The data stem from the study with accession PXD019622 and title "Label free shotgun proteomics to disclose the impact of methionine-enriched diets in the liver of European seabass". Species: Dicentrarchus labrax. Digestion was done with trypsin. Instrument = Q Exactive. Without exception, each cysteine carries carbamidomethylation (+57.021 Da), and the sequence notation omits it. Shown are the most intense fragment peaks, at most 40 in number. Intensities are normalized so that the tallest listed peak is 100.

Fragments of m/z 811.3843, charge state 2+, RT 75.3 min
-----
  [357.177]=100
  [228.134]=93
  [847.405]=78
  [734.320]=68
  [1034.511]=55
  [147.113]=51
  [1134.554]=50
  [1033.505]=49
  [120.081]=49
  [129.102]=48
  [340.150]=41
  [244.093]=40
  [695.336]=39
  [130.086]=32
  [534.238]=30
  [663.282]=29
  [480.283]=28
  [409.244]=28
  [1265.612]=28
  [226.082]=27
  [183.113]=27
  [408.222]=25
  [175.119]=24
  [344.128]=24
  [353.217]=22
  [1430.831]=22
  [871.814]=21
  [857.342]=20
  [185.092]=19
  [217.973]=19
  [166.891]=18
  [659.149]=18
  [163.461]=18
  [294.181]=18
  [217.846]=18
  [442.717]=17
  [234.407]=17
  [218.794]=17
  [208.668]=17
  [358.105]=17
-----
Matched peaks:
* 129.102 = y1-H2O
* 130.086 = y1-NH3
* 147.113 = y1
* 226.082 = internal NE-H2O
* 228.134 = b2
* 244.093 = internal NE
* 340.150 = b3-NH3
* 357.177 = b3
* 534.238 = y4
* 663.282 = y5
* 734.320 = y6
* 847.405 = y7
* 1033.505 = y9
* 1034.511 = y9 isotope
* 1134.554 = y10
ID: INEMTSVLAEEEEK
Assignment confidence: 99%
Modified residues: none | Elemental formula: C67H112N16O28S | Calculated mass: 1620.7553 Da | Precursor error: -0.8 ppm | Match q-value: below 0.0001 | Protein: Myosin-10 (LOC127356306, A0A8C4I0B1) | Residues the ladder does not order: I1-N2, S6-V7